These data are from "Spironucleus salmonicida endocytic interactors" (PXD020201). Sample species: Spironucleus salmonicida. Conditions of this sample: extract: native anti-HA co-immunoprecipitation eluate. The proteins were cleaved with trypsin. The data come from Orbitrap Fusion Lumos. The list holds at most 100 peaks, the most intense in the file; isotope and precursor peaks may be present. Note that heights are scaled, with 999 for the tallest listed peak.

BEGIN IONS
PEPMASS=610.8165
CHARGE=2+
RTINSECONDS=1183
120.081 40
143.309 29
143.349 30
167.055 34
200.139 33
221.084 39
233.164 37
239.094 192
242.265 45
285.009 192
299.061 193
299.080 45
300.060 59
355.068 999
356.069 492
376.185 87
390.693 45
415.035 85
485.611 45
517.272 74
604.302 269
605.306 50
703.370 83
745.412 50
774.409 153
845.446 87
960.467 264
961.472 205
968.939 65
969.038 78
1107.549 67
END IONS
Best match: IFDAAVSGQQGK
P(correct): 99%
PTMs: none; Elemental formula: C53H85N15O18; Monoisotopic mass: 1219.6197 Da; Error: -1.0 ppm; Intensity explained: 34%; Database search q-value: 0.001; Protein's organism: Spironucleus salmonicida; Order taken from the database: G8-K12
Assigned peaks:
120.081: imm(F)
233.164: a2
376.185: b3
517.272: y5
604.302: y6
605.306: y6 isotope
703.370: y7
774.409: y8
845.446: y9
960.467: y10
961.472: y10 isotope
1107.549: y11